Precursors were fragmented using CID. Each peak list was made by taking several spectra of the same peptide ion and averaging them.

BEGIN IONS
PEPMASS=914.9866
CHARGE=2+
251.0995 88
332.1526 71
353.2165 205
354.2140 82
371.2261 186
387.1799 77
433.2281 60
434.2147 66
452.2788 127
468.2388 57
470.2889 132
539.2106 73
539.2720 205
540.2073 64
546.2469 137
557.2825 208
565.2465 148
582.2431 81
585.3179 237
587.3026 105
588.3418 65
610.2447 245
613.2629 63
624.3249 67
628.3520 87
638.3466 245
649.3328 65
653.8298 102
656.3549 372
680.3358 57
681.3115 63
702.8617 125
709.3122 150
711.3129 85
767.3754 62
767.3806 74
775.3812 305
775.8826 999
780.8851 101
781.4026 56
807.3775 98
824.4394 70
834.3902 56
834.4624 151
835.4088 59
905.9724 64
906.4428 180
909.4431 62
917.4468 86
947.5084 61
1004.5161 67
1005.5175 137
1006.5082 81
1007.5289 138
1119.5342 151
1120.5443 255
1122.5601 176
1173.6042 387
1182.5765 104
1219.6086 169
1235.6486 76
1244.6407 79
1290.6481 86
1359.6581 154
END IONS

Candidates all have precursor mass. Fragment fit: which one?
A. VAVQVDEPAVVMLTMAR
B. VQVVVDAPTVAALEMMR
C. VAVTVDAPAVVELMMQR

VAVTVDAPAVVELMMQR, listed as C.

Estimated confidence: high
What each peak is: b4-H2O 353.2165 | b4-H2O M+1 354.2140 | b4 371.2261 | int(TVDA) 387.1799 | y3 434.2147 | b5-H2O 452.2788 | b5 470.2889 | y4 565.2465 | b6 585.3179 | y10(2+) 587.3026 | a7 628.3520 | b7-H2O 638.3466 | b7 656.3549 | y12(2+) 680.3358 | y6 807.3775 | b9 824.4394 | precursor-H2O(2+) 905.9724 | y7 906.4428 | y8 1005.5175 | y8 M+1 1006.5082 | y10 1173.6042 | y11 1244.6407 | y12 1359.6581